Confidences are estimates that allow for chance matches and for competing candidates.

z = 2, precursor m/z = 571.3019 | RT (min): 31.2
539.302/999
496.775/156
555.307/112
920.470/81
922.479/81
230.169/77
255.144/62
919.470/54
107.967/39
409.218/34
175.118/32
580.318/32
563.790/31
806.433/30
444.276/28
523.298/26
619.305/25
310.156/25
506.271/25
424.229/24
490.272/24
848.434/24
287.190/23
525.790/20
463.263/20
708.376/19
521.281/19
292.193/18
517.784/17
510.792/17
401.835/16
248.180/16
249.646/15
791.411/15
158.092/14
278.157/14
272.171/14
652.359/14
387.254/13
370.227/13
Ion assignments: 175.12: y(1), 272.17: y(2), 523.30: y(5), 580.32: y(6), 708.38: y(7), 287.19: b(1), 619.31: b(4), 158.09: y(1)-NH3, 255.14: y(2)-NH3, 409.22: y(4)-NH3, 506.27: y(5)-NH3, 791.41: y(8)-CH4SO, 370.23: b(2)-CH4SO, 555.31: b(4)-CH4SO, 652.36: b(5)-CH4SO, 806.43: b(7)-CH4SO, 539.30: p-CH4SO²⁺, 230.17: cleaved tag
ID: [TMT6plex]-GM[Oxidation]QGPPGPR
Estimated probability: 0.90
Mods: a TMT 6/10/11-plex tag on the N-terminus and oxidation on M2
Molecular formula: C45[13C]4H81N14[15N]O14S
Precursor error: -1.8 ppm
Matched intensity: 68%
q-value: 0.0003
Source protein: pre-mRNA 3' end processing protein WDR33 (Wdr33, Q8K4P0)
Taxon: Mus musculus
Order taken from the database: P5-G7

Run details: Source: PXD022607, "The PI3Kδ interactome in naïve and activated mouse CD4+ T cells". The sample analysed here came from Mus musculus. Conditions of this sample: material: CD4+ T cell blasts; extract: streptavidin affinity purification; mixed: p110δ-AviTag vs control pull-down, unstimulated vs TCR-stimulated. Protease for the digest: trypsin. Run on Q Exactive Plus, fragmented with HCD.